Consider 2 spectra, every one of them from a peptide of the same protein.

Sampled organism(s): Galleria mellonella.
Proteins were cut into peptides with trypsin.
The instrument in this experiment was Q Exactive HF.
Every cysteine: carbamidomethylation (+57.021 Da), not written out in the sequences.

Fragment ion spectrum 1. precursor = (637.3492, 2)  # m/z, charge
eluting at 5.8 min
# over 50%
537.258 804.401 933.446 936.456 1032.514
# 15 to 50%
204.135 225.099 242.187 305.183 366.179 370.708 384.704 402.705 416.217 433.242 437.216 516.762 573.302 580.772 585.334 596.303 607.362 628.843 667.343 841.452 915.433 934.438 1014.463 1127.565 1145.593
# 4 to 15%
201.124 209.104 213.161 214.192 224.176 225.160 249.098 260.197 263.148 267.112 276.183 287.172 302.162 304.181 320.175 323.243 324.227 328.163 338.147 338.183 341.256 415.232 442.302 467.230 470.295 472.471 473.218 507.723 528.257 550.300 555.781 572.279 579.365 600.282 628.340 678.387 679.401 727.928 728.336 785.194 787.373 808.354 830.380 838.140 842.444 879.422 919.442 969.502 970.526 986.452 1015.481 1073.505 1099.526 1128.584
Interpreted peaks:
y2+	204.135
y3+	305.183
y4+	433.242
y5+	596.303
y6+	667.343
y7+	804.401
y7++	402.705
y8+	933.446
y8++	467.230
y9+	1032.514
y9++	516.762
y10+	1145.593
y10++	573.302
b2+	242.187
b3+	341.256
b4+	470.295
b5+	607.362
b5++	304.181
b6+	678.387
b7+	841.452
b8+	969.502
b10+	1127.565
y3-H2O+	287.172
y4-H2O+	415.232
y4-NH3+	416.217
y7-NH3+	787.373
y8-H2O+	915.433
y9-NH3+	1015.481
y10-NH3+	1128.584
b2-H2O+	224.176
b2-NH3+	225.160
b3-H2O+	323.243
b3-NH3+	324.227
b10-NH3++	555.781
a2+	214.192
a4+	442.302
a5+	579.365
parent-H2O++	628.340
parent-NH3++	628.843
internal HA	209.104
internal IV	213.161
internal EH-H2O	249.098
internal EH	267.112
internal EHA	338.147
internal VEH	366.179
internal VEHA	437.216
Suggested sequence: KIVEHAYQTGK (confidence 0.99)

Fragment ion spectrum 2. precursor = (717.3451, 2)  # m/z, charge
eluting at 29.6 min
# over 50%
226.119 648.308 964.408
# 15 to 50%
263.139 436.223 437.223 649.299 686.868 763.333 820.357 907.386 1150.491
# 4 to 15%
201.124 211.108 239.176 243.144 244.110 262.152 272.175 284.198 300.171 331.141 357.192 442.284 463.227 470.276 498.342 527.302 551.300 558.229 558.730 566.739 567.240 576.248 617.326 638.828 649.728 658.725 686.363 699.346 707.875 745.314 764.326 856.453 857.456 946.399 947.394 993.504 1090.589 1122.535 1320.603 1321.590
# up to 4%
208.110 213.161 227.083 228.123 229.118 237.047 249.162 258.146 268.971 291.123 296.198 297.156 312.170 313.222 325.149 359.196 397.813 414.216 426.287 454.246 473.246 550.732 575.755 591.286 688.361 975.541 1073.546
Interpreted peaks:
y2+	262.152
y4+	463.227
y5+	591.286
y6+	648.308
y7+	763.333
y8+	820.357
y9+	907.386
y10+	964.408
y11+	1150.491
y11++	575.755
y13+	1320.603
b3+	284.198
b4+	470.276
b5+	527.302
y10-H2O+	946.399
y10-NH3+	947.394
y11-H2O++	566.739
y11-NH3++	567.240
a4+	442.284
internal WG	244.110
internal LW-CO	272.175
internal LW	300.171
internal WGS	331.141
internal GLW	357.192
internal GLWG	414.216
Suggested sequence: IGLWGSGDGQSNSR (confidence 0.99)

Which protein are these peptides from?
Malic enzyme (LOC113518815, A0A6J1WUN0).

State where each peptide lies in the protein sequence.
IGLWGSGDGQSNSR (74-87), KIVEHAYQTGK (593-603).

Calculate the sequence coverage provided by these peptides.
Coverage 4% (25/646 residues).